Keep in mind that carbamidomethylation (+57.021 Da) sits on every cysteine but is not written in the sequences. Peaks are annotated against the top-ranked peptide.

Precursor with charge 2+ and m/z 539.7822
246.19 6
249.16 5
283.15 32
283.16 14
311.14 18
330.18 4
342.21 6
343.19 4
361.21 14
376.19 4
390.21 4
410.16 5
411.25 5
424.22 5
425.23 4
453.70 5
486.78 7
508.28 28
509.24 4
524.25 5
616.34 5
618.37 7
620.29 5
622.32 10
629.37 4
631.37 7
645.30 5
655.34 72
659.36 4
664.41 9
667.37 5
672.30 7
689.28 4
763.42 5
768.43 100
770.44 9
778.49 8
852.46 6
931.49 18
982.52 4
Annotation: y2 = 246.19, y3 = 361.21, y4 = 508.28, y5 = 655.34, y6 = 768.43, y7 = 931.49, b2 = 311.14, b3 = 424.22, y3-18 = 343.19, a2 = 283.15, int(FFDV) = 509.24
Suggested sequence: FYLFFDVK
Probability correct: 99%
Mods: none; Calculated monoisotopic mass: 1077.5535 Da; Intensity explained: 64%; Cleavages seen: 6 of 7; Measured neutral mass: 1077.550 Da

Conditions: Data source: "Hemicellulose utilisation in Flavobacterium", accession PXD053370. Sample origin: Flavobacterium sp. F52. Experimental condition: material: whole cells; medium: minimal A medium with glucose. The proteins had been digested by trypsin. For these measurements the instrument was Orbitrap Fusion.